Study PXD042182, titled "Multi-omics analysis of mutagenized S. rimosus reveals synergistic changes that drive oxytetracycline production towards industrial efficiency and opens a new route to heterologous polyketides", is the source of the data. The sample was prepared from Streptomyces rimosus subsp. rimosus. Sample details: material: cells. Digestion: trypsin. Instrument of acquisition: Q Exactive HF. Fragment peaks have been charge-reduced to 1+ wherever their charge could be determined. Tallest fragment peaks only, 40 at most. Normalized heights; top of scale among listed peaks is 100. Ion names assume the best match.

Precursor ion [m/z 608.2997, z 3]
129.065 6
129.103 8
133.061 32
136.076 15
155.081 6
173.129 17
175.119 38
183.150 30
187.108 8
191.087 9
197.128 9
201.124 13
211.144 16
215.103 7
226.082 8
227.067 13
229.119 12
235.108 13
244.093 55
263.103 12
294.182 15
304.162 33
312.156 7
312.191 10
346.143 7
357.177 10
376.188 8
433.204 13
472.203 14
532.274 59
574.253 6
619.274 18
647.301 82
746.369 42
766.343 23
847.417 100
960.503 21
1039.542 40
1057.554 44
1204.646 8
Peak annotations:
y1: 175.119
y2: 304.162
y3: 433.204
y4: 532.274
y5: 647.301
y6: 746.369
y7: 847.417
y8: 960.503
y9: 1057.554
b2: 244.093
b3: 357.177
b4: 472.203
b5: 619.274
b6: 766.343
y9-H2O: 1039.542
b2-H2O: 226.082
b2-NH3: 227.067
int(TV-CO): 173.129
int(PL-CO): 183.150
int(VD-CO): 187.108
int(TV): 201.124
int(PL): 211.144
int(VD): 215.103
int(LD): 229.119
int(DF-CO): 235.108
int(DF): 263.103
int(PLT-H2O): 294.182
int(PLT): 312.191
int(LDF): 376.188
ID: DQLDFFPLTVDVEER 99%
Mods: none | Molecular formula: C82H123N19O28 | Matched intensity: 87% | Bonds covered: 13 of 14 | From protein: Polyribonucleotide nucleotidyltransferase (pnp, A0ABY3YWZ8) | Organism: Streptomyces rimosus | Measured neutral mass: 1821.877 Da | Stretches of unproven order: D1-Q2